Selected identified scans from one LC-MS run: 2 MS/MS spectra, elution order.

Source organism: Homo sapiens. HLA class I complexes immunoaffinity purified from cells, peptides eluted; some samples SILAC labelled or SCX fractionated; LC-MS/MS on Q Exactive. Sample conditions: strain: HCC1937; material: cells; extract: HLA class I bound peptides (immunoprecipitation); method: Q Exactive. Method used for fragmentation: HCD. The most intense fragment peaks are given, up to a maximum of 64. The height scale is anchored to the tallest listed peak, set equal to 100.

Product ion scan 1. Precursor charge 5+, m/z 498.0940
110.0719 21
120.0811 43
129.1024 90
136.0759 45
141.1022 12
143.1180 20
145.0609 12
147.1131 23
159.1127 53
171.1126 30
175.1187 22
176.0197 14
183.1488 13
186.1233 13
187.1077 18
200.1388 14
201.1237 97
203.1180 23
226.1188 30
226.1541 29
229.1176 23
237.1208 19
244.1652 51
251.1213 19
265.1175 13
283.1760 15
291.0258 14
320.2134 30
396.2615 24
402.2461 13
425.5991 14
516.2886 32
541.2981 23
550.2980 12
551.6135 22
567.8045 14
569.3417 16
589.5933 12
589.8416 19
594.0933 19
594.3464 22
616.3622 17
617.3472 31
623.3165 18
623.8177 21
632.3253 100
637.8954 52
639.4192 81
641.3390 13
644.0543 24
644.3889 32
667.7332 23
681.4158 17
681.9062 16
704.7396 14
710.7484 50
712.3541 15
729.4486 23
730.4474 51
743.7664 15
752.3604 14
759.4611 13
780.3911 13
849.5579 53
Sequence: LGSVEAPKTNKSPEAKPLPGKLPK, probability 0.90
Measured neutral mass: 2485.434 Da
Peaks accounted for: {"y1-H2O": 129.1024, "y6": 639.4192, "y8": 849.5579, "y12++": 637.8954, "y2": 244.1652, "y18+++ iso1": 644.3889, "y6++": 320.2134, "b2": 171.1126, "y2-H2O": 226.1541, "y18+++": 644.0543, "internal-LPGK": 396.2615, "y19+++": 667.7332, "y1": 147.1131, "a2": 143.1180, "y13++": 681.4158, "internal-PKTNK": 569.3417, "y21+++": 743.7664, "internal-PGK": 283.1760, "y12+++": 425.5991}

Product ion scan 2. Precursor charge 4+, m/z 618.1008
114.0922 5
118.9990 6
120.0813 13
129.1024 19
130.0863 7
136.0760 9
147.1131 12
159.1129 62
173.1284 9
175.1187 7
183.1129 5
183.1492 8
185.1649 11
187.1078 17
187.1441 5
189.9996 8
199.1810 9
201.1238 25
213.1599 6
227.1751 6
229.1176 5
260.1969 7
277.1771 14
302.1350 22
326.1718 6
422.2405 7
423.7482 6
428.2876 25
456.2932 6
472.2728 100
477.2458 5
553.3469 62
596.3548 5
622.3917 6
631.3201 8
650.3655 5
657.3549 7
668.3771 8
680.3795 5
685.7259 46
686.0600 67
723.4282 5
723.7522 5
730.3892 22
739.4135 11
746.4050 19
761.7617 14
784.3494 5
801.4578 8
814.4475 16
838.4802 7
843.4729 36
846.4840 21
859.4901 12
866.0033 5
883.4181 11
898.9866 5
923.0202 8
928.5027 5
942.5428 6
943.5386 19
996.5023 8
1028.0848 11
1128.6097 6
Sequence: SVDIPLDKTVVNKDVFRDPALK, probability 0.90
Measured neutral mass: 2468.374 Da
Peaks accounted for: {"y18+++ iso1": 686.0600, "a2": 159.1129, "y18+++": 685.7259, "y4": 428.2876, "b3": 302.1350, "y7": 846.4840, "y1-H2O": 129.1024, "b2": 187.1078, "y20+++": 761.7617, "imm. F": 120.0813, "y1": 147.1131, "y18++": 1028.0848, "y16++": 923.0202, "y14++": 801.4578, "y1-NH3": 130.0863, "y2": 260.1969, "internal-DIP": 326.1718, "y7++": 423.7482}